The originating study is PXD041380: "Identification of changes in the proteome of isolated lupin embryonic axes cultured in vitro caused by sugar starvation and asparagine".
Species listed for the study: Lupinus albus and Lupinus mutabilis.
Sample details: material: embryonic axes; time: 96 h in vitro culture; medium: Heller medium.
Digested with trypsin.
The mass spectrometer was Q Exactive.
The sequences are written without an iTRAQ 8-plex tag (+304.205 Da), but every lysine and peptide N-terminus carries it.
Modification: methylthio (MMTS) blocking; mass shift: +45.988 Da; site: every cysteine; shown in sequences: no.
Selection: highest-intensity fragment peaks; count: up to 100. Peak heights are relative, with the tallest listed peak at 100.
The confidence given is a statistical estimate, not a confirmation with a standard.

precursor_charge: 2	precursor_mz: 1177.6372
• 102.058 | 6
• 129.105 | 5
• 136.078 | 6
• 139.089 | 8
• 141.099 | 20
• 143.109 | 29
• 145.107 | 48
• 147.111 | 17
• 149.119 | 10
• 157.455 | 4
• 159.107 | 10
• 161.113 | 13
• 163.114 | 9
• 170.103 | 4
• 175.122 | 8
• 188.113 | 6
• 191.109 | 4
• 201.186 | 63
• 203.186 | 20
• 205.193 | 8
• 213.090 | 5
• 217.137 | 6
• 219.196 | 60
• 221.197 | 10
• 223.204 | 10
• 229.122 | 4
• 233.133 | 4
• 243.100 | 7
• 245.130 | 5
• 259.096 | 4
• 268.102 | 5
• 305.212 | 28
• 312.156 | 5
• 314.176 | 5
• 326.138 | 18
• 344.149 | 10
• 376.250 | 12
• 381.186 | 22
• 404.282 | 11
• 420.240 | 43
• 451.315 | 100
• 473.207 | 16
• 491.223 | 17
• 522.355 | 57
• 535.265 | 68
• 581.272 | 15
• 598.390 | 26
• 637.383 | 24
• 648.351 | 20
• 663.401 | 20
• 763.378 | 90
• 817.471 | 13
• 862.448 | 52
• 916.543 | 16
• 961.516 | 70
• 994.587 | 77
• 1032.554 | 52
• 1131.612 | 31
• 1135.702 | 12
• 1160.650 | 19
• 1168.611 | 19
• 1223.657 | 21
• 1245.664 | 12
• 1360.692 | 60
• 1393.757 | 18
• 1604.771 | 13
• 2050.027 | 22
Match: DDIDVVAVNDPFIDAK
Confidence: secure
PTMs: only the fixed ones
Elemental formula: C91[13C]14H168N24[15N]2O34
Share of listed intensity explained: 54%
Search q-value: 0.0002
Interpreted peaks: 245.130 = internal PF | 305.212 = cleaved tag | 420.240 = b1 | 451.315 = y1 | 522.355 = y2 | 535.265 = b2 | 637.383 = y3 | 648.351 = b3 | 763.378 = b4 | 862.448 = b5 | 961.516 = b6 | 994.587 = y6 | 1032.554 = b7 | 1131.612 = b8 | 1223.657 = y8 | 1245.664 = b9 | 1360.692 = b10 | 1393.757 = y10